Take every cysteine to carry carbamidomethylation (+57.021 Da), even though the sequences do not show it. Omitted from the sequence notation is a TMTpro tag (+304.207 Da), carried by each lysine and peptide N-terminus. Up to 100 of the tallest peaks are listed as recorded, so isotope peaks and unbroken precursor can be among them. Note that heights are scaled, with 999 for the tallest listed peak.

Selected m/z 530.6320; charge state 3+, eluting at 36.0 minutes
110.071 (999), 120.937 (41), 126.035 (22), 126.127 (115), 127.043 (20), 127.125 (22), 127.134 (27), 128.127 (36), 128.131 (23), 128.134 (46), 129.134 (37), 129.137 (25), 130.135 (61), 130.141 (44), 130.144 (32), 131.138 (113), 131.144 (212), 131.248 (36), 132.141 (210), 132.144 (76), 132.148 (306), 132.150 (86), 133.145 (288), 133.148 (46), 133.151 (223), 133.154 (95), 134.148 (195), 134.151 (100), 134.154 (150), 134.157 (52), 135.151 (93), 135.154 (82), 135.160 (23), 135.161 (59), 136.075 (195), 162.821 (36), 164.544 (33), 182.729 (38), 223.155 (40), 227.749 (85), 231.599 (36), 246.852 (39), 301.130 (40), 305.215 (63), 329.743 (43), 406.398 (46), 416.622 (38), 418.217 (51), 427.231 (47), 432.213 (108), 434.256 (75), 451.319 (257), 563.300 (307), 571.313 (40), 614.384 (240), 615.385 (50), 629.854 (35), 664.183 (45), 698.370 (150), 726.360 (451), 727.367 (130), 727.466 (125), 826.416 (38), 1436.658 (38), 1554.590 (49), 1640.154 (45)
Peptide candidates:
* EEYHLYK [near certain]
Mods: only the fixed ones; Monoisotopic mass: 1588.8746 Da; Precursor mass error: -0.3 ppm; Protein: Envoplakin (EVPL, Q92817); Position in protein: 1761-1767; Species: Homo sapiens; Order not shown by the fragments: none
Identified fragments:
110.071 → imm H
126.127 → reporter ion
127.125 → reporter ion
127.134 → reporter ion
128.127 → reporter ion
128.131 → reporter ion
128.134 → reporter ion
129.134 → reporter ion
129.137 → reporter ion
130.135 → reporter ion
130.141 → reporter ion
130.144 → reporter ion
131.138 → reporter ion
131.144 → reporter ion
132.141 → reporter ion
132.144 → reporter ion
132.148 → reporter ion
132.150 → reporter ion
133.145 → reporter ion
133.148 → reporter ion
133.151 → reporter ion
133.154 → reporter ion
134.148 → reporter ion
134.151 → reporter ion
134.154 → reporter ion
134.157 → reporter ion
135.151 → reporter ion
135.154 → reporter ion
135.160 → reporter ion
135.161 → reporter ion
136.075 → imm Y
301.130 → YH internal
305.215 → intact tag
432.213 → b4++
434.256 → b1
451.319 → y1
563.300 → b2
614.384 → y2
615.385 → y2 13C
698.370 → a3
726.360 → b3
727.367 → b3 13C
727.466 → y3

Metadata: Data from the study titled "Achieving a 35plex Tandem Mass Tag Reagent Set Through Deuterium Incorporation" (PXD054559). This one is from Homo sapiens. The sample: material: cells. Digestion enzyme: trypsin. Acquired with HCD fragmentation.